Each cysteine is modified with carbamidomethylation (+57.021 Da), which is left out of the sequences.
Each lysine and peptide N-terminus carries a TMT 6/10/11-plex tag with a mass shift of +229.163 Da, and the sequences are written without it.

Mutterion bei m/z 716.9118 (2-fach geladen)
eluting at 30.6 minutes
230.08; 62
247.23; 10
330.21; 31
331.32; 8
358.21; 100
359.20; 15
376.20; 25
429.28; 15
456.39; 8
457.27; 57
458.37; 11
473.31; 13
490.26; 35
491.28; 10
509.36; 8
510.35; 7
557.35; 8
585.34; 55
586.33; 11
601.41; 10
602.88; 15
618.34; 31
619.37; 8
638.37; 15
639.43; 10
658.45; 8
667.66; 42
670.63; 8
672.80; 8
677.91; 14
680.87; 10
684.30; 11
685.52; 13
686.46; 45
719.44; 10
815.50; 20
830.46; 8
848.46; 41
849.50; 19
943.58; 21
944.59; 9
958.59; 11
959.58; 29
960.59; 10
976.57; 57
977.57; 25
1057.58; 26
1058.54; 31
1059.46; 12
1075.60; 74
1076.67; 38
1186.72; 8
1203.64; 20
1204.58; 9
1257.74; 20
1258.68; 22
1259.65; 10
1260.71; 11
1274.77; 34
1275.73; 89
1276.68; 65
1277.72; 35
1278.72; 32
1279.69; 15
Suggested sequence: QVQETQNK
Posterior probability: 99%
Other candidates: -
Mods: only the fixed ones
Elemental formula: C55[13C]8H107N15[15N]2O20
Error: +0.2 ppm
Protein: ZC3H15/TMA46 family C-terminal domain-containing protein (PCAL00307_LOCUS11814, A0A7S3ZWL4)
Protein's organism: Pelagomonas calceolata
Order not fixed by the main ion series: none
Matched peaks: 330.21 [a1], 358.21 [b1], 376.20 [y1], 429.28 [a2], 457.27 [b2], 458.37 [b2 isotope], 473.31 [y2-NH3], 490.26 [y2], 491.28 [y2 isotope], 557.35 [a3], 585.34 [b3], 586.33 [b3 isotope], 601.41 [y3-NH3], 618.34 [y3], 619.37 [y3 isotope], 719.44 [y4], 815.50 [b5], 830.46 [y5-H2O], 848.46 [y5], 849.50 [y5 isotope], 943.58 [b6], 944.59 [b6 isotope], 976.57 [y6], 977.57 [y6 isotope], 1057.58 [b7], 1075.60 [y7], 1076.67 [y7 isotope]

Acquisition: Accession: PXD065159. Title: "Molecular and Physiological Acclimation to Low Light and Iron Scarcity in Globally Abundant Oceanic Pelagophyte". The sample was taken from Pelagomonas calceolata. Proteins were subjected to digestion with trypsin. These are CID spectra acquired on LTQ Orbitrap Velos. The fragment scans are low resolution (about ±0.5 m/z).